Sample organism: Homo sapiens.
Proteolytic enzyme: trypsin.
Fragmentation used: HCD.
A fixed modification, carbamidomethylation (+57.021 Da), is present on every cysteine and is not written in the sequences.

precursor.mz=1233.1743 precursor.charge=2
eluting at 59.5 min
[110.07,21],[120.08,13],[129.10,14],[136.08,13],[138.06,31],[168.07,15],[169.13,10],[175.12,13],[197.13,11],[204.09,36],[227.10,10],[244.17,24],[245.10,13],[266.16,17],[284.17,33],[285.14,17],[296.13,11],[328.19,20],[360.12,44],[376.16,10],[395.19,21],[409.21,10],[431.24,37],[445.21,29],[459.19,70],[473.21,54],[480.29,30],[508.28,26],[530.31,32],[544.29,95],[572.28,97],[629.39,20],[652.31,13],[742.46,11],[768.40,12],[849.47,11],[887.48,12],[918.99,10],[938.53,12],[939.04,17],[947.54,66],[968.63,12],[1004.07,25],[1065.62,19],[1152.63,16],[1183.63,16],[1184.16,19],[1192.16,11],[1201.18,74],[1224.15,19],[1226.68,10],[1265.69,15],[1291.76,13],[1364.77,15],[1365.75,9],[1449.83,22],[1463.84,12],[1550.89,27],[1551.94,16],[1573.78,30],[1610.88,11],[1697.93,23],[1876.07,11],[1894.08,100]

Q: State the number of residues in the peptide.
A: It contains 22 residues.

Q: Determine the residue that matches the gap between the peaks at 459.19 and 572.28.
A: Spacing 113.09 -> leucine or isoleucine (L/I), residue mass 113.08.

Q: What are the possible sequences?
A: VPM[+15.9949]DIPVFTGTHADLLIVVFHK
Estimated probability: 99%

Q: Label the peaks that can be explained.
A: 1894.08 -> y17, 572.28 -> b5, 544.29 -> a5, 1201.18 -> prec-CH4SO^2, 459.19 -> b4, 947.54 -> y17^2, 473.21 -> int PM[+15.9949]DI, 360.12 -> int PM[+15.9949]D, 431.24 -> y3, 284.17 -> y2, 530.31 -> y4, 1550.89 -> y14, 508.28 -> b5-CH4SO, 1004.07 -> y18^2, 1697.93 -> y15, 1449.83 -> y13, 110.07 -> imm H, 395.19 -> b4-CH4SO, 629.39 -> y5, 1224.15 -> prec-H2O^2, 939.04 -> y17-NH3^2, 285.14 -> int FH, 266.16 -> y2-H2O, 1183.63 -> y21^2, 129.10 -> y1-H2O, 245.10 -> int PM[+15.9949], 120.08 -> imm F, 1291.76 -> y11, 768.40 -> b7, 938.53 -> y17-H2O^2, 968.63 -> y8, 197.13 -> b2, 742.46 -> y6, 1876.07 -> y17-H2O, 849.47 -> y15^2, 169.13 -> a2, 376.16 -> int M[+15.9949]DI, 918.99 -> b17^2

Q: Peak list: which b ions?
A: b2, b4, b5, b7 and b17.

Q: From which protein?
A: Protein HID1 (HID1, Q8IV36), residues 447 to 468.